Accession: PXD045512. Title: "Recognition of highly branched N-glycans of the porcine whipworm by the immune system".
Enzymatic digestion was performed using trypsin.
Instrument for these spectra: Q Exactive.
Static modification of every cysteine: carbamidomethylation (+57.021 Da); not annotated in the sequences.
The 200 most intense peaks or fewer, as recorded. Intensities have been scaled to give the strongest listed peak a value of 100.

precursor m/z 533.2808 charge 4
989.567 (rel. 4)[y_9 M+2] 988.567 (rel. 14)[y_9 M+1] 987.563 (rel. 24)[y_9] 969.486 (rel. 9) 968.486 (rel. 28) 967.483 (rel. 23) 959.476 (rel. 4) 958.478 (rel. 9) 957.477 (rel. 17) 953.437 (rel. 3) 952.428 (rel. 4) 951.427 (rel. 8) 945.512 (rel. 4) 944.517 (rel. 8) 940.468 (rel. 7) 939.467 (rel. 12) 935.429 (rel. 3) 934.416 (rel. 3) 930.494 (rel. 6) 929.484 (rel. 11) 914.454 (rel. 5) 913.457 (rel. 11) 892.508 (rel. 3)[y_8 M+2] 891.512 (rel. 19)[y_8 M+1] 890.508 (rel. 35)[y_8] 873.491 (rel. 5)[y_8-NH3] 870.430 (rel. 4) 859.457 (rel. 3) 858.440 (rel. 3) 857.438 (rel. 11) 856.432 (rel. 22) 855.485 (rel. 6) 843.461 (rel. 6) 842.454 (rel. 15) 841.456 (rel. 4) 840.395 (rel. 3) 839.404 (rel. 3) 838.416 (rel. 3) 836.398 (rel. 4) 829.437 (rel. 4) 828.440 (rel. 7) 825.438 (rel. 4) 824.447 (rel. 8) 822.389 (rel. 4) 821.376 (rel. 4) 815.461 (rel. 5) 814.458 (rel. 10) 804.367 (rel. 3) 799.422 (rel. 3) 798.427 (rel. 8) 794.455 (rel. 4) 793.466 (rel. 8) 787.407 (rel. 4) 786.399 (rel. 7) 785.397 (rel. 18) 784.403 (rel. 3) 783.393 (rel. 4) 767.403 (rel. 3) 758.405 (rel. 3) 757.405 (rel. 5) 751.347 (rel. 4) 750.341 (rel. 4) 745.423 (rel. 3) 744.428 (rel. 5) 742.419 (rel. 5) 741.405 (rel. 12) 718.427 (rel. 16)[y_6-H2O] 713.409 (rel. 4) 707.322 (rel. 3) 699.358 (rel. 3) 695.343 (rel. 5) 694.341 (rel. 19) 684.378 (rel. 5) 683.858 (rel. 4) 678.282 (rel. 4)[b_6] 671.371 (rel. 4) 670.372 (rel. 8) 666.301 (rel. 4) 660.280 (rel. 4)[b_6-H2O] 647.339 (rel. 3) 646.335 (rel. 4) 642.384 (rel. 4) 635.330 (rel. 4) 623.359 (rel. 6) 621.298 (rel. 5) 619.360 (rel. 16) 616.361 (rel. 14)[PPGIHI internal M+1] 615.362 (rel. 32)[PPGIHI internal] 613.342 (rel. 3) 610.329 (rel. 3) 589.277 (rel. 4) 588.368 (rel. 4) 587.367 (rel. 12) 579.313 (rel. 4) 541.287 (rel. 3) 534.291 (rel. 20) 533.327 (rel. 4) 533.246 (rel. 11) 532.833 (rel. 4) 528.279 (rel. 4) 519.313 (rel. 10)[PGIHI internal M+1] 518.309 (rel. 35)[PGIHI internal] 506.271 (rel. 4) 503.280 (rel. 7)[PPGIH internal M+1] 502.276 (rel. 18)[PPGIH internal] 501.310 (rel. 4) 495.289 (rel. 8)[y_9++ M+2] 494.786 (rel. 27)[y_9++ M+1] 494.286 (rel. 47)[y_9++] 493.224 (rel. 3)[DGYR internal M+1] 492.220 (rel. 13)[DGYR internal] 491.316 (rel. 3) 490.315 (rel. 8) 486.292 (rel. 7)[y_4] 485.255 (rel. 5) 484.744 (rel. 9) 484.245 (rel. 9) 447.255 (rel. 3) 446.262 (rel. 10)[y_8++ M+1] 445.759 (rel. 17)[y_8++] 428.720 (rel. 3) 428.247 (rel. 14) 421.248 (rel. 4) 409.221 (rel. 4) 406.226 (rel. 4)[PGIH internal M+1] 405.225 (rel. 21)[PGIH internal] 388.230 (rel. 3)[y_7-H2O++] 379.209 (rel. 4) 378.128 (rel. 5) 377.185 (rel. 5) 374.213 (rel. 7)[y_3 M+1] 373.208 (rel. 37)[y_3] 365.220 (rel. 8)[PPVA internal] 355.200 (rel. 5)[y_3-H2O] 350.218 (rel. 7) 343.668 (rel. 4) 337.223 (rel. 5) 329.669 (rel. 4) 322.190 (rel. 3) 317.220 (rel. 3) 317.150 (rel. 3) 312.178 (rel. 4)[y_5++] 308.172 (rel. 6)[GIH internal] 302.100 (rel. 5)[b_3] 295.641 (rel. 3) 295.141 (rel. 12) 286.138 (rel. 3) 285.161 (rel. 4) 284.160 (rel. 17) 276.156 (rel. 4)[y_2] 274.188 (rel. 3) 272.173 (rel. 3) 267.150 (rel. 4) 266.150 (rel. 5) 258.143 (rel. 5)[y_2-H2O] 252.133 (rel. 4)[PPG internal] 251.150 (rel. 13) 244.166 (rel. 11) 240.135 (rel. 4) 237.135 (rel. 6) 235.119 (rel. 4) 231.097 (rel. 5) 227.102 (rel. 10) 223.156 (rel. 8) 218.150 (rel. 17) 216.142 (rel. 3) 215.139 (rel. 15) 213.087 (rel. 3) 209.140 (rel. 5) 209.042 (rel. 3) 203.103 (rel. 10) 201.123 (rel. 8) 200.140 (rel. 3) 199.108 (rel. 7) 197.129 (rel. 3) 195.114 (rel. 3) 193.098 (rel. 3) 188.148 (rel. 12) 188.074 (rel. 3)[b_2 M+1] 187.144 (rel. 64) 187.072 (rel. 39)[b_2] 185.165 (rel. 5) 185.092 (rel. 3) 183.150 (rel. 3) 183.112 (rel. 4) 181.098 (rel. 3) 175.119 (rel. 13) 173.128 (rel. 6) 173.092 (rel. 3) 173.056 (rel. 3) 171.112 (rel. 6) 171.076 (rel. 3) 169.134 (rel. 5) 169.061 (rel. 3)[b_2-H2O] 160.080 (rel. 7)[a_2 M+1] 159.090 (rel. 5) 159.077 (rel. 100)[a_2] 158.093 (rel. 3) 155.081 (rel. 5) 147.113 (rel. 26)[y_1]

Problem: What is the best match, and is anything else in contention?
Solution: DADGYRPPVATPPGIHIPEK (99%)

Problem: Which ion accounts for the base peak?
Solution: Peak m/z 159.077 -> a_2: the first 2 residues (DA), charge 1+, minus CO.